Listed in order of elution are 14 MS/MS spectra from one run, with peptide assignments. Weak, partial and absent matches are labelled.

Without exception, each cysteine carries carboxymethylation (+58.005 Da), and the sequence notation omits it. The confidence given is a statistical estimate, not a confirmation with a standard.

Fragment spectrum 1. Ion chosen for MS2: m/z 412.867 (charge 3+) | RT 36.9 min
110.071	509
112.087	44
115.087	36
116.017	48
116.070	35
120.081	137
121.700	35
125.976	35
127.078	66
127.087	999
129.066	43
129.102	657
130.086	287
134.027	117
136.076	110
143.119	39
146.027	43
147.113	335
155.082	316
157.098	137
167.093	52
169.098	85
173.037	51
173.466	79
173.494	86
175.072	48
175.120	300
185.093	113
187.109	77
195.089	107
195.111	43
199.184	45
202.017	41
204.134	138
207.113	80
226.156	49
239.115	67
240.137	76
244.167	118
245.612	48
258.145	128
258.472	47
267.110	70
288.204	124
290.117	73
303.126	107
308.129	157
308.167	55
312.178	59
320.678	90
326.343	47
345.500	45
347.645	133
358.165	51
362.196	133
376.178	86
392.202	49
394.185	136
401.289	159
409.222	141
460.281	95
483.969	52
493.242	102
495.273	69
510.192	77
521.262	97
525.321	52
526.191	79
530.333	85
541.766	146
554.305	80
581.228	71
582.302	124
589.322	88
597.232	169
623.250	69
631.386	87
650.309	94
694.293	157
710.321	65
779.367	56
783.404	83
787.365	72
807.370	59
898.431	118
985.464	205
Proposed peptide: GPPSDGHEALEK [firm]
Explained intensity: 42%; Bonds covered: 7 of 11; Protein match: TRIO and F-actin-binding protein (TRIOBP, Q9H2D6); Location: 2059-2070; Order not shown by the fragments: G1-P2, G6-H7, A9-E11
Fragment annotation: 147.113 (y1), 460.281 (y4), 589.322 (y5), 783.404 (y7), 392.202 (y7++), 898.431 (y8), 985.464 (y9), 493.242 (y9++), 541.766 (y10++), 155.082 (b2), 129.102 (y1-H2O), 130.086 (y1-NH3), 258.145 (y2-H2O), 127.087 (a2), 623.250 (int PSDGHE), 110.071 (imm(H))

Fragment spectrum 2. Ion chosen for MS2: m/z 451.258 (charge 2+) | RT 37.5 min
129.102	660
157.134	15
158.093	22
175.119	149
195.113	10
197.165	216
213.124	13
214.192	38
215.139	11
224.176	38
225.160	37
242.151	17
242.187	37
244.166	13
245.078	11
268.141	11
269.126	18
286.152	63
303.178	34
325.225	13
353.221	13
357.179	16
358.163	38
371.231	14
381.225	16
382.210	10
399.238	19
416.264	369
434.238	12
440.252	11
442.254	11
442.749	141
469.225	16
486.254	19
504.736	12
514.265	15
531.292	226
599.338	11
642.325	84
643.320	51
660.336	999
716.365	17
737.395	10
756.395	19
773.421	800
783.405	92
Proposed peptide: KIEDLQR [firm]
Explained intensity: 73%; Bonds covered: 6 of 6; Protein match: Myosin phosphatase Rho-interacting protein (MPRIP, Q6WCQ1); Location: 738-744; Order not shown by the fragments: none
Fragment annotation: 175.119 (y1), 303.178 (y2), 416.264 (y3), 531.292 (y4), 660.336 (y5), 773.421 (y6), 242.187 (b2), 371.231 (b3), 486.254 (b4), 599.338 (b5), 158.093 (y1-NH3), 286.152 (y2-NH3), 399.238 (y3-NH3), 514.265 (y4-NH3), 642.325 (y5-H2O), 756.395 (y6-NH3), 224.176 (b2-H2O), 225.160 (b2-NH3), 353.221 (b3-H2O), 469.225 (b4-NH3), 214.192 (a2), 442.254 (precursor-H2O++), 442.749 (precursor-NH3++), 242.151 (int LQ), 245.078 (int ED), 357.179 (int DLQ), 358.163 (int IED)

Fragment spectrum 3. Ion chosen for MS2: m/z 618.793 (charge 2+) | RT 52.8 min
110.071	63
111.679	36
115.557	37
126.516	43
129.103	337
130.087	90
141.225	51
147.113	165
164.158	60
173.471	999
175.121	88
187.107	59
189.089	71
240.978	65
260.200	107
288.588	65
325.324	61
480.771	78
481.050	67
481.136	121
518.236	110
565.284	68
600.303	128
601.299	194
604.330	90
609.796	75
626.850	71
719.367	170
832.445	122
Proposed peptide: CDKLDQSEIK [firm]
Explained intensity: 36%; Bonds covered: 6 of 9; Protein match: Dedicator of cytokinesis protein 9 (DOCK9, Q9BZ29); Location: 1292-1301; Order not shown by the fragments: C1-D2, Q6-E8
Fragment annotation: 147.113 (y1), 260.200 (y2), 604.330 (y5), 719.367 (y6), 832.445 (y7), 480.771 (y8++), 518.236 (b4), 129.103 (y1-H2O), 130.087 (y1-NH3), 609.796 (precursor-H2O++)

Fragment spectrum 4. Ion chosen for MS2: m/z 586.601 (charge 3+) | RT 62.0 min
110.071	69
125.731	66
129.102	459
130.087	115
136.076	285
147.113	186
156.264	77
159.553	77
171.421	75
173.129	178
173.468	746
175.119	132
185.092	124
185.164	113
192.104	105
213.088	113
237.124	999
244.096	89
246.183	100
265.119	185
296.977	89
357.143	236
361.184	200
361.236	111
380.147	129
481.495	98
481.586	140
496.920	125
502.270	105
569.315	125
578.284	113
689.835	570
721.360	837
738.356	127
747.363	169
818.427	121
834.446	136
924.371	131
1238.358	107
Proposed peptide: TYDPSGDSTLPTCSKK [good]
Explained intensity: 59%; Bonds covered: 5 of 15; Protein match: Nucleolar protein 58 (NOP58, Q9Y2X3); Location: 427-442; Order not shown by the fragments: T1-Y2, P4-T9, P11-K15
Fragment annotation: 147.113 (y1), 721.360 (y6), 361.184 (y6++), 834.446 (y7), 689.835 (y13++), 265.119 (b2), 380.147 (b3), 924.371 (b9), 129.102 (y1-H2O), 130.087 (y1-NH3), 237.124 (a2), 185.092 (int PS), 213.088 (int DP), 357.143 (int DPSG), 136.076 (imm(Y))

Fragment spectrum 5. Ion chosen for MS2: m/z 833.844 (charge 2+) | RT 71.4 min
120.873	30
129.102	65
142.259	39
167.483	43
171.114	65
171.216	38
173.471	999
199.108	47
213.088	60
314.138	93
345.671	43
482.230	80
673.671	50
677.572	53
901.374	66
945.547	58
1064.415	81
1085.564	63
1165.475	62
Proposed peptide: TPDTSTYCYETAEK [good]
Explained intensity: 24%; Bonds covered: 5 of 13; Protein match: Microtubule-associated protein 1B (MAP1B, P46821); Location: 2034-2047; Order not shown by the fragments: T1-P2, T4-S5, C8-K14
Fragment annotation: 901.374 (y7), 1064.415 (y8), 1165.475 (y9), 199.108 (b2), 314.138 (b3), 129.102 (y1-H2O), 171.114 (a2)

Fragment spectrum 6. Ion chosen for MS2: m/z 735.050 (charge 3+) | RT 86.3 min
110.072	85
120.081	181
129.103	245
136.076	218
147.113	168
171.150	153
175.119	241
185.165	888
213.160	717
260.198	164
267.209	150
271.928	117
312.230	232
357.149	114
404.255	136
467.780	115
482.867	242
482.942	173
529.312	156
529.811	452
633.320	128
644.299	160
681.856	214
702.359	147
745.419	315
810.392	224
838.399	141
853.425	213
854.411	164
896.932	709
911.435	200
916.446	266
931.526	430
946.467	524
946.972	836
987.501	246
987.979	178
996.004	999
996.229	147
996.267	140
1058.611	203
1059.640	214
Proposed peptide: VIVVSSESHRFTDINDSLGK [good]
Explained intensity: 54%; Bonds covered: 7 of 19; Protein match: WW domain-containing oxidoreductase (WWOX, Q9NZC7); Location: 255-274; Order not shown by the fragments: V1-I2, S6-I14, N15-D16, S17-G19
Fragment annotation: 147.113 (y1), 404.255 (y4), 633.320 (y6), 853.425 (y15++), 896.932 (y16++), 946.467 (y17++), 996.004 (y18++), 213.160 (b2), 312.230 (b3), 129.103 (y1-H2O), 987.501 (y18-NH3++), 185.165 (a2), 110.072 (imm(H)), 120.081 (imm(F)), 946.972 (y17++ isotope)

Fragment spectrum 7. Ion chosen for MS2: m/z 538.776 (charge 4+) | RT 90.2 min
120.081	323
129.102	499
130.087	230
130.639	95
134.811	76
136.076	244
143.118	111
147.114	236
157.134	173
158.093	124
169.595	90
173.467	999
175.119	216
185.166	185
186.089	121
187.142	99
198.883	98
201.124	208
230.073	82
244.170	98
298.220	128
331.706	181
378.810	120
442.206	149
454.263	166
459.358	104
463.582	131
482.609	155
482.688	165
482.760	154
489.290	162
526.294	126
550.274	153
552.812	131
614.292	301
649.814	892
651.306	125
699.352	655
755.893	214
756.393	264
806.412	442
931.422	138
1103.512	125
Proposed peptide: NAGQAVTIVAQYRPEEYSR [good]
Explained intensity: 38%; Bonds covered: 8 of 18; Protein match: Disks large homolog 1 (DLG1, Q12959); Location: 534-552; Order not shown by the fragments: N1-A2, G3-A5, Q11-S18
Fragment annotation: 175.119 (y1), 614.292 (y9++), 649.814 (y10++), 699.352 (y11++), 755.893 (y12++), 806.412 (y13++), 186.089 (b2), 442.206 (b5), 158.093 (a2), 136.076 (imm(Y)), 756.393 (y12++ isotope)

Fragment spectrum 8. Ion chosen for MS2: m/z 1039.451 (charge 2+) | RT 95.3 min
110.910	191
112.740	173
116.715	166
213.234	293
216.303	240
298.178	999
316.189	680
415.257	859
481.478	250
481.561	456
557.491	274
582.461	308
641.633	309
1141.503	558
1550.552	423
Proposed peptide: TTIVICCSPSSYNESETK [tentative]
Fragment annotation: 1141.503 (y10), 1550.552 (y13), 316.189 (b3), 415.257 (b4), 298.178 (b3-H2O)

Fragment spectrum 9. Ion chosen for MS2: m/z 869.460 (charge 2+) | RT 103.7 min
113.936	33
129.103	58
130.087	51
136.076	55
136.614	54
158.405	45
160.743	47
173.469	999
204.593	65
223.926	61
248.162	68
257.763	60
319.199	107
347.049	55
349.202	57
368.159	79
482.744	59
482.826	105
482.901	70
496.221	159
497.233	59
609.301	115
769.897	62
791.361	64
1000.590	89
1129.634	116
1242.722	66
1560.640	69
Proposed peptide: [Gln->pyro-Glu]-QQQQIEAQQQLLATK [good]
Explained intensity: 33%; Bonds covered: 6 of 14; Protein match: Apoptosis-stimulating of p53 protein 2 (TP53BP2, Q13625); Location: 138-152; Order not shown by the fragments: Q1-Q3, A7-L12, T14-K15
Fragment annotation: 248.162 (y2), 319.199 (y3), 1000.590 (y9), 1129.634 (y10), 1242.722 (y11), 368.159 (b3), 496.221 (b4), 609.301 (b5), 129.103 (y1-H2O), 130.087 (y1-NH3), 791.361 (b7-H2O)

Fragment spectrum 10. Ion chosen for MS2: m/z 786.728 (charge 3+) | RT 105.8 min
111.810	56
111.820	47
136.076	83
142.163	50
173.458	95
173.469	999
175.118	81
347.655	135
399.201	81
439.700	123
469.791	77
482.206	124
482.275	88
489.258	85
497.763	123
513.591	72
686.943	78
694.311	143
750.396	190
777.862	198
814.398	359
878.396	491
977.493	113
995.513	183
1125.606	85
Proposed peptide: QGAIYHGLATLLNQPSPM[Oxidation]M[Oxidation]QR [tentative]
Fragment annotation: 175.118 (y1), 694.311 (y5), 347.655 (y5++), 878.396 (y7), 439.700 (y7++), 1125.606 (b11), 995.513 (b10-NH3), 497.763 (b10-H2O++), 136.076 (imm(Y))

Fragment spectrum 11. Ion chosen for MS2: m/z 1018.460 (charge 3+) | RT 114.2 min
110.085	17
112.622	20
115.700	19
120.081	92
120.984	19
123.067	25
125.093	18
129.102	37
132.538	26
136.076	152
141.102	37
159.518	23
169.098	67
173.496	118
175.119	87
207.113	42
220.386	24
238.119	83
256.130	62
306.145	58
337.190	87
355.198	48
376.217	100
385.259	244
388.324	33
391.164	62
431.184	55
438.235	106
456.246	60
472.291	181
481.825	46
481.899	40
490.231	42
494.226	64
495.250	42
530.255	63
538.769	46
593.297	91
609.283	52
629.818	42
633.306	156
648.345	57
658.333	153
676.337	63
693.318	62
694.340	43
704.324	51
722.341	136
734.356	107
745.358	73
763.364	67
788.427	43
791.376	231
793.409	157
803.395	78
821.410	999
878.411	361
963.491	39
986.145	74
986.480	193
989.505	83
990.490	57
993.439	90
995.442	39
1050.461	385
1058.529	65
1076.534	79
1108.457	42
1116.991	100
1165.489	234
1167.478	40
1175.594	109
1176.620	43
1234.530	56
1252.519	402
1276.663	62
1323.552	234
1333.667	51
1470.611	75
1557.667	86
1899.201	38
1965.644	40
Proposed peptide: KYSDVEVPASVTGYSFASDGDSGTCSPLR [firm]
Explained intensity: 75%; Bonds covered: 23 of 28; Protein match: Alpha-adducin (ADD1, P35611); Location: 406-434; Order not shown by the fragments: K1-D4, P8-A9, P27-L28
Fragment annotation: 175.119 (y1), 385.259 (y3), 472.291 (y4), 633.306 (y5), 734.356 (y6), 791.376 (y7), 878.411 (y8), 993.439 (y9), 1050.461 (y10), 1165.489 (y11), 1252.519 (y12), 1323.552 (y13), 1470.611 (y14), 1557.667 (y15), 1116.991 (y22++), 494.226 (b4), 593.297 (b5), 722.341 (b6), 821.410 (b7), 989.505 (b9), 495.250 (b9++), 1076.534 (b10), 538.769 (b10++), 1175.594 (b11), 1276.663 (b12), 1333.667 (b13), 704.324 (b6-H2O), 803.395 (b7-H2O), 1058.529 (b10-H2O), 530.255 (b10-NH3++), 629.818 (b12-H2O++), 658.333 (b13-H2O++), 694.340 (a6), 793.409 (a7), 141.102 (int PA-CO), 169.098 (int PA), 238.119 (int PAS-H2O), 256.130 (int PAS), 306.145 (int SFA), 355.198 (int VPAS), 431.184 (int SDVE), 456.246 (int PASVT), 120.081 (imm(F)), 136.076 (imm(Y))

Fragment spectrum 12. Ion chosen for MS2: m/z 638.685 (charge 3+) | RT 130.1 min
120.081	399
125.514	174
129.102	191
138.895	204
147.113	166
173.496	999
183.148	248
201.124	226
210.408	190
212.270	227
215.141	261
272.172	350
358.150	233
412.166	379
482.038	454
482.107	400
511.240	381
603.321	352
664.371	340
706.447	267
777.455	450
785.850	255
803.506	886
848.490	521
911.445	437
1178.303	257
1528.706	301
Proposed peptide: CLHVVTEAVTPLGIYLK [good]
Explained intensity: 28%; Bonds covered: 6 of 16; Protein match: N-terminal kinase-like protein (SCYL1, Q96KG9); Location: 88-104; Order not shown by the fragments: C1-H3, V5-A8, V9-T10, L12-L16
Fragment annotation: 147.113 (y1), 706.447 (y6), 803.506 (y7), 412.166 (b3), 511.240 (b4), 911.445 (b8), 129.102 (y1-H2O)

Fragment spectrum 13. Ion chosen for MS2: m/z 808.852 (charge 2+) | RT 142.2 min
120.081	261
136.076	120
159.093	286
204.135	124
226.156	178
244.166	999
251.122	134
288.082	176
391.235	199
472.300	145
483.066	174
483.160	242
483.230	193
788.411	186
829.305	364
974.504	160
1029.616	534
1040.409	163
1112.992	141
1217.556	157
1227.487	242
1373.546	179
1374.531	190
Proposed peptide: GICTYPYICQDPK [tentative]
Fragment annotation: 244.166 (y2), 1373.546 (b11), 226.156 (y2-H2O), 136.076 (imm(Y))

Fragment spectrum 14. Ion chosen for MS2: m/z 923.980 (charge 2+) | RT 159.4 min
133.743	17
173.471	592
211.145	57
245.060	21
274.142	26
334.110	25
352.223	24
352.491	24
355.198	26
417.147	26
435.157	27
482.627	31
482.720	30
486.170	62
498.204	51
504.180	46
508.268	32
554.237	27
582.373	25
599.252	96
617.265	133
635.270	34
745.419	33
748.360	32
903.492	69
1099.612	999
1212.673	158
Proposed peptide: CTATSLIPVGPIQWFR [good]
Explained intensity: 62%; Bonds covered: 6 of 15; Protein match: Tyrosine-protein phosphatase non-receptor type substrate 1 (SIRPA, P78324); Location: 55-70; Order not shown by the fragments: C1-A3, S5-L6, P8-V9, G10-Q13, W14-R16
Fragment annotation: 508.268 (y3), 903.492 (y7), 1099.612 (y9), 1212.673 (y10), 334.110 (b3), 435.157 (b4), 635.270 (b6), 748.360 (b7), 245.060 (b2-H2O), 417.147 (b4-H2O), 504.180 (b5-H2O), 617.265 (b6-H2O), 211.145 (int IP), 274.142 (int TAT)

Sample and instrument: The origin of the sample is Homo sapiens. Conditions of this sample: material: immortalized podocytes, streptavidin pulldown; treatment: BioID bait Rac1; genotype: wild type. The peptides come from proteins digested with trypsin. Mass spectrometer: Orbitrap Fusion.